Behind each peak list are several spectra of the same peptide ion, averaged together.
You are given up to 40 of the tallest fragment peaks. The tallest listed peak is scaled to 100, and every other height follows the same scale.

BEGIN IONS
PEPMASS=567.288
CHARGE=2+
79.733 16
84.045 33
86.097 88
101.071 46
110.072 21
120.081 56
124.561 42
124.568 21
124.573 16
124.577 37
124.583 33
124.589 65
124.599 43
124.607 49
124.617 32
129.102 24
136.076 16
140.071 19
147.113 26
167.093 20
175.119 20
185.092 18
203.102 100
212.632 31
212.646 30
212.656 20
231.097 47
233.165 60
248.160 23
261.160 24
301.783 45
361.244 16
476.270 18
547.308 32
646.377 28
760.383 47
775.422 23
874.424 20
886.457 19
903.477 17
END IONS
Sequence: TEQEVADLTK
Posterior probability: 0.99
Modified residues: none
Formula: C47H80N12O20
From protein: Malate dehydrogenase (mdh, P61889)
Organism: Escherichia coli
Order taken from the database: T1-E2
Marked peaks: imm(E-H2O) at 84.045 | imm(L/I) at 86.097 | imm(Q) at 101.071 | y1-H2O at 129.102 | y1 at 147.113 | a2 at 203.102 | b2 at 231.097 | y2 at 248.160 | y3 at 361.244 | y4 at 476.270 | y5 at 547.308 | y6 at 646.377 | y7 at 775.422 | y8-NH3 at 886.457 | y8 at 903.477

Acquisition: organism=Escherichia coli. Fragment ions were generated by HCD.